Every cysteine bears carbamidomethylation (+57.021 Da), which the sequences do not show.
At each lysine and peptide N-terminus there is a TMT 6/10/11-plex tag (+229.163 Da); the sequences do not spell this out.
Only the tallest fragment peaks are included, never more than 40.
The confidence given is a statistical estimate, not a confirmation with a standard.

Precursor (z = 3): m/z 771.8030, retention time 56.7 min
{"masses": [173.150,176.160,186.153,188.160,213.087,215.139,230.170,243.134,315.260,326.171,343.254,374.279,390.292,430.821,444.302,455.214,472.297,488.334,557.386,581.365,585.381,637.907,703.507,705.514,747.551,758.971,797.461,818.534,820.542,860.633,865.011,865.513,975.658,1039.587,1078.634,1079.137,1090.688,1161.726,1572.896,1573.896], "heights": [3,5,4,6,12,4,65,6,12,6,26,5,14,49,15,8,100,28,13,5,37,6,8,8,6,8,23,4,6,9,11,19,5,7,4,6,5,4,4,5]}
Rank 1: none found
Neutral mass: 2312.387 Da

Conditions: Species: Mus musculus. Sample conditions: strain: C57BL/6 background; material: tibialis anterior muscle; health: mixed: healthy and Duchenne muscular dystrophy models; multiplexed genotypes: wild type, mdx, mdx52 (3 mice each); fraction: IEF fraction 47. Protease for the digest: trypsin. Setup: Q Exactive, HCD.